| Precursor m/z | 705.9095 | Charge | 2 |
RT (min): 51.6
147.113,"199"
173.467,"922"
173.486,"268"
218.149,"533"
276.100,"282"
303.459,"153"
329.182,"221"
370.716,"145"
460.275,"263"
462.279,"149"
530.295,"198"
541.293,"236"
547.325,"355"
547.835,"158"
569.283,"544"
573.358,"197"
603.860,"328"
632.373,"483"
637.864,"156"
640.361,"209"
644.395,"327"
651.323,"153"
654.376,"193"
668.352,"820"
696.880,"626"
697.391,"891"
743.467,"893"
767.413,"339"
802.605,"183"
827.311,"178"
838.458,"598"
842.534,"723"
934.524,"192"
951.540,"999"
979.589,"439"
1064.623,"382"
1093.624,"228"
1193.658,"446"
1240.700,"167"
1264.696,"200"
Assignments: [(147.113, "y1"), (218.149, "y2"), (329.182, "y3-H2O"), (460.275, "y4"), (547.325, "y10++"), (569.283, "b5"), (573.358, "y5"), (603.860, "y11++"), (632.373, "y12++"), (644.395, "y6"), (651.323, "b6-NH3"), (668.352, "b6"), (697.391, "parent-NH3++"), (743.467, "y7"), (767.413, "b7"), (838.458, "b8"), (842.534, "y8"), (934.524, "b9-NH3"), (951.540, "b9"), (979.589, "y9"), (1064.623, "b10"), (1093.624, "y10"), (1193.658, "b11"), (1264.696, "b12")]
Sequences that fit:
* FGLNHVVALIEAK: confident, 99%
Mods: none
Formula: C66H107N17O17
Calculated mass: 1409.8031 Da
Explained intensity: 72%
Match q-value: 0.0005
From protein: 60S ribosomal protein L8 (rpl8, B6JVX1)
Organism: Schizosaccharomyces japonicus
Measured neutral mass: 1409.804 Da

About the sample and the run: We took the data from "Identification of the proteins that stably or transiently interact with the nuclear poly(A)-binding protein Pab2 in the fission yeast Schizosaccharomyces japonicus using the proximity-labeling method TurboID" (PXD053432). Taxonomy: Schizosaccharomyces japonicus. Sample conditions: material: vegetative cells; genotype: parental strain (untagged); treatment: no bait (parental control); extract: streptavidin enrichment of biotinylated proteins. Enzymatic digestion was performed using trypsin. The instrument was Orbitrap Fusion, and the fragmentation method was HCD.